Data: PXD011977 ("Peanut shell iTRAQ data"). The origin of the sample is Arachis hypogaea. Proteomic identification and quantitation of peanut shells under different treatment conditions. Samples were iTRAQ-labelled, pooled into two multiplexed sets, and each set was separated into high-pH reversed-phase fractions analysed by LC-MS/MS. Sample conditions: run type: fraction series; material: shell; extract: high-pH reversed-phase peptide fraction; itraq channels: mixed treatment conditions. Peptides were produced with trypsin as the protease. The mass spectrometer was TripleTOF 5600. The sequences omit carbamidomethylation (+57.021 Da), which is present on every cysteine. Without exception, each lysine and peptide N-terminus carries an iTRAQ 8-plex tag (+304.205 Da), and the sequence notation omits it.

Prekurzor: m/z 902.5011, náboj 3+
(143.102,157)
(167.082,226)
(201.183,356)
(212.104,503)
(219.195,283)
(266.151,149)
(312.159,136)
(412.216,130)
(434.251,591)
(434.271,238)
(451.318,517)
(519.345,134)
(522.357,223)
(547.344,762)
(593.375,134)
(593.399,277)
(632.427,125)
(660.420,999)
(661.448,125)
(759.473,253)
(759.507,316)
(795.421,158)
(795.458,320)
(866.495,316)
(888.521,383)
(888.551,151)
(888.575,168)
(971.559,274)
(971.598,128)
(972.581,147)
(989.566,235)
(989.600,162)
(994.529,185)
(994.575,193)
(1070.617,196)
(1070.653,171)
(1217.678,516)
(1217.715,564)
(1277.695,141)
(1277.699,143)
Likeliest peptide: ELIVETVEPNPSVQASDAAK (99%)
Mods: only the fixed ones
Formula: C104[13C]14H197N29[15N]2O40
Calculated mass: 2704.4744 Da
Precursor error: +2.6 ppm
Explained intensity: 61%
Backbone bonds with an ion: 13 of 19
Measured neutral mass: 2704.481 Da
Labelled peaks:
  660.420 b3
  547.344 b2
  434.251 b1
  451.318 y1
  1217.678 b8
  212.104 int PN
  888.521 b5
  795.458 y5
  866.495 y6
  593.399 y3
  971.559 b6-H2O
  989.566 b6
  522.357 y2
  994.529 y7
  1070.653 b7-H2O
  1277.699 y10
  519.345 a2
  412.216 int PSVQ
  632.427 a3